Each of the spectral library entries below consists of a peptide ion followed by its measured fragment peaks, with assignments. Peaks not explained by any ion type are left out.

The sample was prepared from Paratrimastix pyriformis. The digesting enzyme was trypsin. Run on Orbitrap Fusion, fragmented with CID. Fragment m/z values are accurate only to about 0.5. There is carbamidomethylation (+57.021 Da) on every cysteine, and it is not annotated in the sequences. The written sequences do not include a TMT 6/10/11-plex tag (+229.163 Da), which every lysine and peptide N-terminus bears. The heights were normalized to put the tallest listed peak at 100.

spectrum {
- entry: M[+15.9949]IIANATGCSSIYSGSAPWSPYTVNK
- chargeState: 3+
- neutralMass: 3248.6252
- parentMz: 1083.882
1931.2;10.8 <b17 iso1>
1930.2;22.4 <b17>
1464.9;22.7 <b12>
1392.0;5.4 <y10>
1372.0;21.5 <b24-H2O++ or y24-H2O++>
1351.8;5.7 <b11>
1321.8;39.9 <y9 iso1>
1320.8;100.0 <y9>
1177.7;6.2 <b9>
1150.5;13.0 <b20++>
1107.3;9.3 <b19++>
1098.2;5.5 <b19-H2O++>
1037.8;28.6 <y7>
984.6;7.0 <y16-H2O++>
965.4;14.9 <b17++>
960.7;7.9 <b7>
956.6;45.0 <b17-H2O++>
950.7;41.2 <y6>
893.5;13.2 <y14++>
886.6;17.4 <b15++>
877.5;20.1 <b15-H2O++>
858.3;10.7 <b14++>
814.3;24.8 <b13++>
811.9;9.1 <y13++>
696.5;9.6 <y10++>
690.5;6.7 <y4>
661.0;52.1 <y9++>
603.6;9.2 <b3>
589.6;7.6 <y3>
490.3;17.0 <y2 or b2>
}
Estimated confidence: firm